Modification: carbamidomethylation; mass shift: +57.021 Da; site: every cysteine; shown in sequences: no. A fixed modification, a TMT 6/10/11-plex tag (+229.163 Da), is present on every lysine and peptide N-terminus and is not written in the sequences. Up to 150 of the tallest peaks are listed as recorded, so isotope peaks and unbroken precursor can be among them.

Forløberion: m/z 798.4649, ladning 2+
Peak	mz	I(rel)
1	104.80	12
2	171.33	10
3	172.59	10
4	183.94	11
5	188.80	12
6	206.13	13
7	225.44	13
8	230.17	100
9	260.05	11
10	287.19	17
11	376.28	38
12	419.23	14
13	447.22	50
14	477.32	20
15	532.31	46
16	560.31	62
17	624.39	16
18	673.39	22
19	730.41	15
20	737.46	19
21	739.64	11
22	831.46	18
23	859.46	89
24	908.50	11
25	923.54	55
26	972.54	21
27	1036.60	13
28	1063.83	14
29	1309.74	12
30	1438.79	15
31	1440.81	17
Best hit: GCILGELFTK
Probability correct: 99%
Could also be: -
Monoisotopic mass: 1594.9158 Da; Precursor error: -0.4 ppm; Order taken from the database: none
Peaks accounted for: {"230.17": "tag ion", "859.46": "b6", "560.31": "b3", "923.54": "y6", "447.22": "b2", "532.31": "a3", "376.28": "y1", "673.39": "b4", "972.54": "b7", "477.32": "y2", "831.46": "a6", "287.19": "b1", "624.39": "y3", "730.41": "b5", "419.23": "a2", "1309.74": "y9"}

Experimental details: Sample origin: Homo sapiens. The sample: material: lysate mix of HEK293, K-562, HepG2 cells and placenta; method: kinobeads pull-down, TMT labelled. For digestion, trypsin was used.